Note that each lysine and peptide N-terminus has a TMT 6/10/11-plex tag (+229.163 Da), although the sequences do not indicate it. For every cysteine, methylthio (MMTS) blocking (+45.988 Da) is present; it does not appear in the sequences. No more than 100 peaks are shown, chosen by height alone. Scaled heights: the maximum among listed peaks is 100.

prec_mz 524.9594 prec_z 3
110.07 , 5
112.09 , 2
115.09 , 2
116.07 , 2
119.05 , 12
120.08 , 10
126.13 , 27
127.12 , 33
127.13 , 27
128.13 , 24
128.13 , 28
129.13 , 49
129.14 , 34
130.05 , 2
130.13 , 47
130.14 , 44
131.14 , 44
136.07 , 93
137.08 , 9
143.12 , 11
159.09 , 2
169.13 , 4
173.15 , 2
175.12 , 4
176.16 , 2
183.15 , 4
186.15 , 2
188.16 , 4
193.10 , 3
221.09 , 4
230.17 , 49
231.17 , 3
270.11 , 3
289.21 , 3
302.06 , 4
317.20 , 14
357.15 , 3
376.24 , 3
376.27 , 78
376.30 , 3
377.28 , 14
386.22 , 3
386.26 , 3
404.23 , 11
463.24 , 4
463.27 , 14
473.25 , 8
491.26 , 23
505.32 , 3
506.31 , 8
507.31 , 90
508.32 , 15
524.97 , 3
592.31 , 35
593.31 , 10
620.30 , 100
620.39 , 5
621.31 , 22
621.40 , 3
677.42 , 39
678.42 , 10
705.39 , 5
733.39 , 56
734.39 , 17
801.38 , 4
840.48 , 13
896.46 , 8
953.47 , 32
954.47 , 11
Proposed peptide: SSSEIYGLMK
P(correct): 99%
Mods: only the fixed ones
Formula: C64[13C]8H119N13[15N]2O21S
Calculated mass: 1571.8635 Da
Share of listed intensity explained: 91%
Bond coverage: 9 of 9
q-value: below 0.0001
Precursor neutral mass: 1571.856 Da
Residues the ladder does not order: none
Assigned peaks:
126.13 reporter
127.12 reporter
127.13 reporter
128.13 reporter
128.13 reporter
129.13 reporter
129.14 reporter
130.13 reporter
130.14 reporter
131.14 reporter
136.07 immonium Y
137.08 immonium Y M+1
193.10 internal YG-CO
221.09 internal YG
230.17 tag ion
231.17 tag ion M+1
289.21 a1+
317.20 b1+
376.24 a2+
376.27 y1+
377.28 y1+ M+1
386.22 b2-H2O+
404.23 b2+
463.27 a3+
473.25 b3-H2O+
491.26 b3+
507.31 y2+
508.32 y2+ M+1
592.31 a4+
593.31 a4+ M+1
620.30 b4+
620.39 y3+
621.31 b4+ M+1
621.40 y3+ M+1
677.42 y4+
678.42 y4+ M+1
705.39 a5+
733.39 b5+
734.39 b5+ M+1
840.48 y5+
896.46 b6+
953.47 b7+
954.47 b7+ M+1

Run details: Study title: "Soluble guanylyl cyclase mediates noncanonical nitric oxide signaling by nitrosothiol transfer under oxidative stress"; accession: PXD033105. Organisms in this study: Mus musculus and Rattus norvegicus. The study asks how soluble guanylyl cyclase (GC1) alpha subunit transfers nitrosothiols to other proteins (transnitrosation) under oxidative stress, including to oxidized thioredoxin 1 and RhoA. Cysteine S-nitrosation targets were identified by TMT-labelled quantitative proteomics with biotin-switch enrichment of modified peptides. Digestion was done with trypsin. Source instrument: Q Exactive HF.